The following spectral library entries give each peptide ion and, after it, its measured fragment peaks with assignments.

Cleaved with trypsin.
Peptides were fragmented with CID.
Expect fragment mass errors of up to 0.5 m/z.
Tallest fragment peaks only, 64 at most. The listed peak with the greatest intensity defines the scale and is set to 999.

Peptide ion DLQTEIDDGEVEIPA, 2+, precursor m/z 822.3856
345.13/58
531.70/64
587.18/64 b5
588.23/51
667.28/78
669.31/91
672.78/60
684.29/62
700.40/209 b6
701.38/65 b6 isotope
702.39/89
711.49/60
714.19/62 y7
722.24/51
729.53/74
740.33/61
751.72/57
758.28/66
765.17/56
773.02/65
774.94/50
781.38/84
787.34/89 a7
794.59/53
795.43/84
796.29/63
798.30/141 b7-NH3
801.65/84
804.42/119
805.39/80
806.49/67
810.66/104
813.07/141
890.08/149
942.46/124
943.59/75
944.35/185 y9
945.39/53 y9 isotope
947.52/59
957.39/54
975.91/56
1037.47/60
1038.54/76
1039.62/53
1052.17/158
1057.47/107 y10
1062.50/63
1063.48/51
1091.48/64
1101.77/90
1116.46/196 b10
1127.06/55
1142.56/52
1151.25/206
1152.05/69
1201.54/100
1215.49/76 b11
1344.53/144 b12
1439.58/85 b13-H2O
1440.73/50
1457.62/999 b13
1458.58/614 b13 isotope
1459.55/112
1496.72/58
Probability correct: 99%

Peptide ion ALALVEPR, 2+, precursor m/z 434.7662
185.14/227 b2
199.16/123
210.03/120
237.03/240
251.00/214
252.02/122
256.13/263 b3
262.15/149
269.06/324
270.11/180
272.27/262 y2
335.22/335
341.19/166
342.81/221 y6^2
352.74/131
357.23/247
365.17/936
366.27/159
368.32/116
369.19/387 b4
370.14/132 b4 isotope
380.94/130
384.03/105
385.38/155
393.24/185
399.33/313 y7^2
400.32/570
401.20/476 y3
402.35/169 y3 isotope
403.28/264
404.29/135
408.04/106
409.07/162
413.18/111
416.14/244
417.12/749
417.96/363
423.13/151
424.19/260
425.43/844
426.19/999
428.32/363
468.27/233 b5
469.10/140
482.34/127
492.08/108
500.18/531 y4
501.17/524
502.20/119
508.36/146
528.51/142
551.23/111
572.31/401
573.24/132
597.27/318 b6
598.31/213
606.31/438
607.32/253
613.37/334 y5
632.42/124
684.39/729 y6
685.34/245 y6 isotope
704.45/133
721.40/183
Probability correct: 99%